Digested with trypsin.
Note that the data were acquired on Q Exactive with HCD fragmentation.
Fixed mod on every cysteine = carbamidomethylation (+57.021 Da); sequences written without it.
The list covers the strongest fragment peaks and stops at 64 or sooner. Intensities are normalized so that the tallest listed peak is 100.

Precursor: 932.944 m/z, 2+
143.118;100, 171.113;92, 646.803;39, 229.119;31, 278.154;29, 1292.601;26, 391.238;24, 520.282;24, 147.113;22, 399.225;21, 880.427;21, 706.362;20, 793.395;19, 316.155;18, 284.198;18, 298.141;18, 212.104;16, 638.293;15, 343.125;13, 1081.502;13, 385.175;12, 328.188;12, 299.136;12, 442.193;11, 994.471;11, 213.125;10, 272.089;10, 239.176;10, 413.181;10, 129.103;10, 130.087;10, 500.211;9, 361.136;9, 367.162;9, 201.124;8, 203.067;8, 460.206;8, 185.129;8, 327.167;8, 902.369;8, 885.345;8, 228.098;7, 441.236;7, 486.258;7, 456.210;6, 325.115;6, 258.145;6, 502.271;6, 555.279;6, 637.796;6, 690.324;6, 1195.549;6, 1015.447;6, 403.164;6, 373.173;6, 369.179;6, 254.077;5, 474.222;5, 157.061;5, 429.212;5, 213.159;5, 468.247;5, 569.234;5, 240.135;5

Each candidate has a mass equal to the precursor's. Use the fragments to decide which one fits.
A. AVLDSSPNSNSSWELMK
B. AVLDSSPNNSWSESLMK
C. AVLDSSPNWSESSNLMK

AVLDSSPNSNSSWELMK, listed as A. Series b and y, matched ions: 17 for A, 13 for B and 12 for C.

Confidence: firm, 99%
Fragment ions: 147.113 is y1, 278.154 is y2, 391.238 is y3, 520.282 is y4, 706.362 is y5, 793.395 is y6, 880.427 is y7, 994.471 is y8, 1081.502 is y9, 1195.549 is y10, 1292.601 is y11, 646.803 is y11++, 690.324 is y12++, 171.113 is b2, 284.198 is b3, 399.225 is b4, 486.258 is b5, 129.103 is y1-H2O, 130.087 is y1-NH3, 502.271 is y4-H2O, 637.796 is y11-H2O++, 638.293 is y11-NH3++, 468.247 is b5-H2O, 555.279 is b6-H2O, 143.118 is a2, 201.124 is int. LD-CO, 203.067 is int. DS, 212.104 is int. PN, 213.159 is int. VL, 229.119 is int. LD, 299.136 is int. SPN, 328.188 is int. VLD, 403.164 is int. SWE, 413.181 is int. PNSN, 429.212 is int. WEL, 500.211 is int. PNSNS